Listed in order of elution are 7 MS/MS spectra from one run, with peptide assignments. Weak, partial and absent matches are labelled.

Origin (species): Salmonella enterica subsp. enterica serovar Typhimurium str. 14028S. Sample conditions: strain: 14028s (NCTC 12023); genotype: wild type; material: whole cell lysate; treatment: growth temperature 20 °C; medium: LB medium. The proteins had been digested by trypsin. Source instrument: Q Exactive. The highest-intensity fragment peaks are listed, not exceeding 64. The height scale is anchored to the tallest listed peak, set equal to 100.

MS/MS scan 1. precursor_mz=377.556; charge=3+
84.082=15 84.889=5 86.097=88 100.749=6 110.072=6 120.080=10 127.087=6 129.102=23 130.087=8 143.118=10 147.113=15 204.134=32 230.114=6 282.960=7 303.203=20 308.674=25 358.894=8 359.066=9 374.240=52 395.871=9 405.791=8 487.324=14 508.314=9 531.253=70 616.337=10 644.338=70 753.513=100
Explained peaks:
84.082	imm. K-17
86.097	imm. L/I
129.102	y1-18
130.087	y1-17
147.113	y1
204.134	y2
303.203	y3
374.240	y4
487.324	y5
531.253	b5
644.338	b6
Ranking:
  STRGEIIAVGK	almost certain
PTMs: none

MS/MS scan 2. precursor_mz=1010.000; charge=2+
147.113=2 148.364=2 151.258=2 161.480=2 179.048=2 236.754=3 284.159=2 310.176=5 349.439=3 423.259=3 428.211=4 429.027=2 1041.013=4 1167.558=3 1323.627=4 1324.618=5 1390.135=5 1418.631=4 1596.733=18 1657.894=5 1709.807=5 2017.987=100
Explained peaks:
147.113	y1
310.176	y2
423.259	y3
1323.627	b11
1596.733	b14
1709.807	b15
Ranking:
  (pyro)-QWQERGNNITISADLYK	highly likely
PTMs: cyclisation to pyroglutamate on the N-terminus

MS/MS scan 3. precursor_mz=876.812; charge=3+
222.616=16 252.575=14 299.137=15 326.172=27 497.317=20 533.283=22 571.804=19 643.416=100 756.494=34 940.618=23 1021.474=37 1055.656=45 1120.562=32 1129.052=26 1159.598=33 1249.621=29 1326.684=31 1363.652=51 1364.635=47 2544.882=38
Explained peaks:
326.172	internal PLD
643.416	y6
756.494	y7
940.618	y9
1021.474	b8
1055.656	y10
1120.562	b9
1249.621	b10
1363.652	b11
Ranking:
  RINTQC(cam)TFVENPLDALIPSLKAK	highly likely
PTMs: carbamidomethylation on C6

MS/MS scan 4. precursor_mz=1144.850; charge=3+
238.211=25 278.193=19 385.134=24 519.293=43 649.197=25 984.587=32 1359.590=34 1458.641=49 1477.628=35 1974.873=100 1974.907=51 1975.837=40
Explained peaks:
385.134	internal PGDD
519.293	y4
1359.590	b11
1458.641	b12
1974.873	y17
Ranking:
  MTKQPEDWLDDVPGDDIEDEDDEIIWVSK	about even

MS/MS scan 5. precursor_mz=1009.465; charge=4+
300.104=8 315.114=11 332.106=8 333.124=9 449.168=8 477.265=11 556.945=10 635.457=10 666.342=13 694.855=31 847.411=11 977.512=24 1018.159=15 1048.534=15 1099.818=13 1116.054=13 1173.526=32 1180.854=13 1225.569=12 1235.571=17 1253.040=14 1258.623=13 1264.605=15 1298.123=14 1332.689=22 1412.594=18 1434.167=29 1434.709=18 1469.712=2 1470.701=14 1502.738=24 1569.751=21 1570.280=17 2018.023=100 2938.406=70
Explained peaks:
315.114	b3-18
332.106	internal DTD
333.124	b3
477.265	y4
666.342	y11^2
694.855	y12^2
977.512	y8
1048.534	y9
1298.123	y23^2
1502.738	y13
Ranking:
  NMSADTDYSIAEAAFNKGETAMTINGPWAWSNIDKSK	about even

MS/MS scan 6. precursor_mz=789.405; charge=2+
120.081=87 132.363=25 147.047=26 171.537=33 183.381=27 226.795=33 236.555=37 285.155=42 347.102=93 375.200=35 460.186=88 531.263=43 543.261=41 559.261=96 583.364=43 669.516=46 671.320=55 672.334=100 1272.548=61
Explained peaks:
120.081	imm. F
285.155	internal GLN
347.102	b3
375.200	internal LNF
460.186	b4
531.263	a5
559.261	b5
672.334	b6
Ranking:
  AC(cam)DLVLQQGLNFLS	highly likely
PTMs: carbamidomethylation on C2

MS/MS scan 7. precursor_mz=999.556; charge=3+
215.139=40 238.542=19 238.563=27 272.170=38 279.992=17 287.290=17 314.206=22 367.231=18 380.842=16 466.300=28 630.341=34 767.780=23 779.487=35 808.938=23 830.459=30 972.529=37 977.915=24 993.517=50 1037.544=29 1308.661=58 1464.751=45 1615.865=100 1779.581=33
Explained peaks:
215.139	b2
272.170	y2
314.206	b3
466.300	internal PVLGV
630.341	y5
830.459	y7
993.517	y8
1308.661	y11
1464.751	y13
Ranking:
  TLVPVLGVPVQSAALSGVDSLYSIVQMPR	highly likely
PTMs: none